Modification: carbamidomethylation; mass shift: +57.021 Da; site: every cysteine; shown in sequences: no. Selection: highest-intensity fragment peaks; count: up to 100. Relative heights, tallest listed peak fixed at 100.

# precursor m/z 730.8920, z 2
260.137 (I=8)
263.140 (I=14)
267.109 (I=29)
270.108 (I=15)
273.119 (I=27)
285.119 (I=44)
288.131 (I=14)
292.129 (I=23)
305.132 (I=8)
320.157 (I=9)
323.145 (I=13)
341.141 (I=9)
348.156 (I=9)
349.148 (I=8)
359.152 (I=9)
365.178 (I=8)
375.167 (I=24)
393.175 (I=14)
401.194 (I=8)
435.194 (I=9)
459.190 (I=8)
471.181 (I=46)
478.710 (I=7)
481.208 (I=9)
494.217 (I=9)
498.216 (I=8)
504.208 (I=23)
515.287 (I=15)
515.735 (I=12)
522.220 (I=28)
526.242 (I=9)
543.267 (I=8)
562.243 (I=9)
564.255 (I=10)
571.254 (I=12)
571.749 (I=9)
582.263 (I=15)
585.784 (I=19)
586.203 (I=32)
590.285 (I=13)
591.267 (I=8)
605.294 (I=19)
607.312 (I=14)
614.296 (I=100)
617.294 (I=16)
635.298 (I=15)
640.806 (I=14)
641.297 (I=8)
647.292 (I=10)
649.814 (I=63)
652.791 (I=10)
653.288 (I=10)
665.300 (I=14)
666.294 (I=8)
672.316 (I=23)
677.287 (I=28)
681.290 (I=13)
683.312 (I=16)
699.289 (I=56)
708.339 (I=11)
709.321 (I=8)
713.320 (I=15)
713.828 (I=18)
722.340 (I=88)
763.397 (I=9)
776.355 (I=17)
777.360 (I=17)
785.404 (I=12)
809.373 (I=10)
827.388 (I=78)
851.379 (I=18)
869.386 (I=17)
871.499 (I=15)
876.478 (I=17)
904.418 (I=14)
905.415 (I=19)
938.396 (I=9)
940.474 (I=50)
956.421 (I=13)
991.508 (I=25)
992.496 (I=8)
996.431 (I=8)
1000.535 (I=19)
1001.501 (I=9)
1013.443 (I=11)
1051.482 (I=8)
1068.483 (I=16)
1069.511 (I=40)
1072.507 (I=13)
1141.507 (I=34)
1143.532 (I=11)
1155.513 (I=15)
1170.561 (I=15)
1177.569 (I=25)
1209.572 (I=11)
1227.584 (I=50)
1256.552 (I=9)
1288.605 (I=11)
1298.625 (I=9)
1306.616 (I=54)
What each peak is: 515.287 -> y(5)+ | 590.285 -> b(5)+ | 871.499 -> y(9)+ | 1000.535 -> y(10)+
Call: AFNKEATALGPDVK
How sure: low

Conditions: The sample was taken from Myxococcus xanthus DK 1622. Sample details: strain: DK1622 background; material: cells. Proteins were subjected to digestion with trypsin. The mass spectrometer used was Orbitrap Exploris 480, with HCD as the fragmentation method.